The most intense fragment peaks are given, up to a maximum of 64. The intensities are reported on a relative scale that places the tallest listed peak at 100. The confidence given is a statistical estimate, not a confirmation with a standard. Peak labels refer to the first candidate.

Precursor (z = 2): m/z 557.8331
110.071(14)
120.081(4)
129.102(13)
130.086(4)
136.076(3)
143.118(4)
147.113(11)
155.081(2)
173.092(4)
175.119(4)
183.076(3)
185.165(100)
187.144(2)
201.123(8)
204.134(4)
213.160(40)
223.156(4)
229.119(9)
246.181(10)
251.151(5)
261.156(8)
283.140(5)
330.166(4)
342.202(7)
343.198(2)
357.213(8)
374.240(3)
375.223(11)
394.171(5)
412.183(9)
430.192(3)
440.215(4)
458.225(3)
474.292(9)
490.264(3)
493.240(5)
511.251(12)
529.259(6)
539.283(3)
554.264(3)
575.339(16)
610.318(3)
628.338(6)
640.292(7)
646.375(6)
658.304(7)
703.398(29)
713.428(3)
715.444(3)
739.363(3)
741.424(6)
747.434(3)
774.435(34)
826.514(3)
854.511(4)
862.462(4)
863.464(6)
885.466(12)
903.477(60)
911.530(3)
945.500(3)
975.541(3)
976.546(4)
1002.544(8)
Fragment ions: 129.102 y1-H2O | 147.113 y1 | 261.156 y3 | 357.213 y4-NH3 | 628.338 b6 | 741.424 b7 | 854.511 b8 | 130.086 y1-NH3 | 204.134 y2 | 374.240 y4 | 826.514 a8 | 911.530 b9 | 713.428 a7
ID: ERGATILLGGK (prob. 90%)
Modified residues: none
Error: +0.9 ppm
Intensity explained: 13%
Backbone bonds with an ion: 5 of 10
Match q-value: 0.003
Residues whose order the peaks leave open: E1-I6
Looks chimeric with: LVEAGATVEVK, charge 2, m/z 558.32; its peaks: 213.160 b2 | 246.181 y2 | 342.202 b3 | 375.223 y3 | 474.292 y4 | 575.339 y5 | 646.375 y6 | 703.398 y7 | 774.435 y8 | 903.477 y9 | 1002.544 y10

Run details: The proteins had been digested by trypsin. For these measurements the instrument was Orbitrap Exploris 480 and fragmentation was done by HCD.